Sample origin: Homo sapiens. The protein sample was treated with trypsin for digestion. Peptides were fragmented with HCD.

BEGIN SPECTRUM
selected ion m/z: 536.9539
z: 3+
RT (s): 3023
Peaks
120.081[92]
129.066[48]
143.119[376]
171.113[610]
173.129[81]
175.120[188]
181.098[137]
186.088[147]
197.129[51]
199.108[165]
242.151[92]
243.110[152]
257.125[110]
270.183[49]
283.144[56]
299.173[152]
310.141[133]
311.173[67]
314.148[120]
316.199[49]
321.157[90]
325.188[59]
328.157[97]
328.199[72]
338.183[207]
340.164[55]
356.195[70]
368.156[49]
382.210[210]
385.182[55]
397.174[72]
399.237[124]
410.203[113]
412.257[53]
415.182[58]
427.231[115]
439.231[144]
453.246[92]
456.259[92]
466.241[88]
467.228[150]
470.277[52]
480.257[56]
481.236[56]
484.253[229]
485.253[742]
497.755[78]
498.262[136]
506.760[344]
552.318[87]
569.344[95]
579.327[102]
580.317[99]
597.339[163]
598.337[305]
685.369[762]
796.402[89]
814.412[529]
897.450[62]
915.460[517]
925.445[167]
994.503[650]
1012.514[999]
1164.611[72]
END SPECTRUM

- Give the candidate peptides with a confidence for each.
  VAAGQGLPTESLFYR
Confidence: near certain
Could also be: none

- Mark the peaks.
  120.081 [immonium F]; 129.066 [internal AG]; 143.119 [a(2)]; 171.113 [b(2)]; 175.120 [y(1)]; 181.098 [internal PT-H2O]; 186.088 [internal GQ]; 199.108 [internal PT]; 242.151 [b(3)]; 243.110 [internal GQG]; 257.125 [internal AGQ]; 299.173 [b(4)]; 314.148 [internal AGQG]; 321.157 [y(2)-NH3]; 338.183 [y(2)]; 356.195 [internal GQGL]; 399.237 [a(5)]; 410.203 [b(5)-NH3]; 415.182 [internal PTES]; 427.231 [b(5)]; 456.259 [a(6)]; 466.241 [b(6)-H2O]; 467.228 [b(6)-NH3]; 484.253 [b(6)]; 485.253 [y(3)]; 497.755 [y(8)-H2O²⁺]; 506.760 [y(8)²⁺]; 569.344 [a(7)]; 579.327 [b(7)-H2O]; 597.339 [b(7)]; 598.337 [y(4)]; 685.369 [y(5)]; 796.402 [y(6)-H2O]; 814.412 [y(6)]; 897.450 [y(7)-H2O]; 915.460 [y(7)]; 1012.514 [y(8)]; 1164.611 [y(10)-H2O]

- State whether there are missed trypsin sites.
  No missed sites.

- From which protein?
  Probable methyltransferase-like protein 25 (METTL25, Q8N6Q8), residues 463 to 477.

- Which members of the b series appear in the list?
  b2, b3, b4, b5, b6 and b7.

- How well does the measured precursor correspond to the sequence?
  Referenced to the computed m/z of 536.9509, the error is +5.7 ppm.